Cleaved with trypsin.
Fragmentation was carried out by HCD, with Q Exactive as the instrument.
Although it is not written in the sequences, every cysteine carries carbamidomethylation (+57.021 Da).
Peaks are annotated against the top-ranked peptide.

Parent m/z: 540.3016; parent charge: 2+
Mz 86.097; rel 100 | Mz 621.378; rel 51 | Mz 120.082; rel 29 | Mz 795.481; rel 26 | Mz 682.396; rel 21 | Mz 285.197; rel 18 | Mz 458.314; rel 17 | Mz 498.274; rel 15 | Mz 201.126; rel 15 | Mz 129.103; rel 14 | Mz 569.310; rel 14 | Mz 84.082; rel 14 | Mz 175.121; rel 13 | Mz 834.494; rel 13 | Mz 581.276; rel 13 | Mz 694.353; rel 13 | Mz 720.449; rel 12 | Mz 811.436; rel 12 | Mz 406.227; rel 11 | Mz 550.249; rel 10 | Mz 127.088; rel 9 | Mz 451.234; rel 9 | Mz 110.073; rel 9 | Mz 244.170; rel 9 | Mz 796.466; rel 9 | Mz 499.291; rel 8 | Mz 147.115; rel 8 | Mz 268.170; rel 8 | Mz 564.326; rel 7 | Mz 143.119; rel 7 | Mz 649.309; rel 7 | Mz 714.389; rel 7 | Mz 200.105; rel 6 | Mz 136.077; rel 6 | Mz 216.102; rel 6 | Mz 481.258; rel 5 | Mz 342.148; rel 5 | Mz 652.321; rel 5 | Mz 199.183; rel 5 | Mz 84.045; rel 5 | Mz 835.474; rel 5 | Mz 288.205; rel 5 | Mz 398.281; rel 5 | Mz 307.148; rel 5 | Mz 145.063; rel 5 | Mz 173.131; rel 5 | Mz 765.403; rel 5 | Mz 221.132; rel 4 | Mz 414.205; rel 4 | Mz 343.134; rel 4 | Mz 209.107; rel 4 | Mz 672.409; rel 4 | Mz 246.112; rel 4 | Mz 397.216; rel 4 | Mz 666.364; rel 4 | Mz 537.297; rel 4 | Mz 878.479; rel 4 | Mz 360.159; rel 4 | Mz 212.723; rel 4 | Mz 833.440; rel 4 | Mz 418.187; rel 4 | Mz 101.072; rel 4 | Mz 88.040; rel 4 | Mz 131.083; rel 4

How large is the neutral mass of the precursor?
1078.589 Da, obtained as 2 × (m/z − 1.00728).

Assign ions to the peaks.
86.10 is imm. L/I | 136.08 is imm. Y | 145.06 is b2 | 175.12 is y1 | 246.11 is b3 | 288.21 is y2 | 342.15 is b4-H2O | 360.16 is b4 | 458.31 is y4 | 621.38 is y5 | 720.45 is y6 | 834.49 is y7

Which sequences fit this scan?
SGTNVYGILR - near certain

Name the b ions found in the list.
b2, b3 and b4.

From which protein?
GPI-anchor transamidase component GPAA1 (GPAA1, O43292), residues 125 to 134.

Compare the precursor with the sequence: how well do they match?
The calculated m/z comes out at 540.2958, for an error of +10.7 ppm.

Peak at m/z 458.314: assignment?
That peak, m/z 458.314, is y4: the last 4 residues (GILR), charge 1+.